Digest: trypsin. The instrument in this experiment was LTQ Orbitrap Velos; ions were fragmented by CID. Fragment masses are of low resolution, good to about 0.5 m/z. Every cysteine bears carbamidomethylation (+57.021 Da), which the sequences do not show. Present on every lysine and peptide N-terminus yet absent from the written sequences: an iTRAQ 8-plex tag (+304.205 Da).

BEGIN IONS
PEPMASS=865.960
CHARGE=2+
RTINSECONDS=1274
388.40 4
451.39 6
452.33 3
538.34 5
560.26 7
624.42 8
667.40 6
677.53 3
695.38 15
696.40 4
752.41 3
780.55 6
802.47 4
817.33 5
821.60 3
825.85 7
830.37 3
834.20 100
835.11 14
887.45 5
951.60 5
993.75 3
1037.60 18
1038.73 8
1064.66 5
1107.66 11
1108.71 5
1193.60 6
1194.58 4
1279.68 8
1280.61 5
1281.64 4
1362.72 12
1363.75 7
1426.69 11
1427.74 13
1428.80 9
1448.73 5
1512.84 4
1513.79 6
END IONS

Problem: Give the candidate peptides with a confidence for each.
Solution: M[Oxidation]GDNNVIESK
Assignment confidence: 99%

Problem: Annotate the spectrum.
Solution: 451.39 (y1), 538.34 (y2), 624.42 (b3), 667.40 (y3), 780.55 (y4), 834.20 (b5-H2O), 835.11 (b5-H2O iso1), 951.60 (b6), 993.75 (y6), 1064.66 (b7), 1107.66 (y7), 1108.71 (y7 iso1), 1193.60 (b8), 1194.58 (b8 iso1), 1279.68 (y9), 1280.61 (b9), 1281.64 (b9 iso1)